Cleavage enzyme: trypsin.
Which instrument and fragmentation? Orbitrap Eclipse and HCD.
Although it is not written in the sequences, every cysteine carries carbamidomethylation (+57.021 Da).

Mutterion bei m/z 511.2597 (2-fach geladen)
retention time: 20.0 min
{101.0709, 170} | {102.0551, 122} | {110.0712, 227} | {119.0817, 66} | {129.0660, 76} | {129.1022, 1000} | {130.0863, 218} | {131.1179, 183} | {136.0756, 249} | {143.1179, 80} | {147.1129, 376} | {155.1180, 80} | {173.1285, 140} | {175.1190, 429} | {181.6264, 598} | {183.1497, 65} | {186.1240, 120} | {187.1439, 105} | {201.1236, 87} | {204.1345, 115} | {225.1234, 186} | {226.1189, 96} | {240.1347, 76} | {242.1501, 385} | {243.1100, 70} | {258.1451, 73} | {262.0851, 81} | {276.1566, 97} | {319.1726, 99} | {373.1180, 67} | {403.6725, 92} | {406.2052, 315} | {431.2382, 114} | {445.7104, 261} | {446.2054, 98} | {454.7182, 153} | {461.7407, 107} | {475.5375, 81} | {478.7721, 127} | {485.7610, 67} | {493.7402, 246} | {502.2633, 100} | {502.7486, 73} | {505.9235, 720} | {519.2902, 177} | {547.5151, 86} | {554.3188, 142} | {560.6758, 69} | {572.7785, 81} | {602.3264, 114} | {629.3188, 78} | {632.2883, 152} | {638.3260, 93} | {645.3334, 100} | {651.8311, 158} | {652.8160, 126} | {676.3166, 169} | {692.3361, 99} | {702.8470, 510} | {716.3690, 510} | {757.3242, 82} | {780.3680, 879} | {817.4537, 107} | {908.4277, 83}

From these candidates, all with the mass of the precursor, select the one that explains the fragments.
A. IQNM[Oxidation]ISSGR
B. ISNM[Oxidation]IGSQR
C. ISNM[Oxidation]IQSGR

The answer is A, IQNM[Oxidation]ISSGR. Per candidate, the matched b and y ions number 8 for A, 4 for B and 5 for C.

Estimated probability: 0.99
Fragment assignments: {"immonium Q": 101.0709, "y1": 175.1190, "b2-NH3": 225.1234, "b2": 242.1501, "y3": 319.1726, "y4": 406.2052, "y8-H2O++": 445.7104, "y8-NH3++": 446.2054, "y8++": 454.7182, "y5-NH3": 502.2633, "precursor-NH3++": 502.7486, "y5": 519.2902, "y6-CH4SO": 602.3264, "y7-CH4SO": 716.3690, "y7": 780.3680, "y8": 908.4277}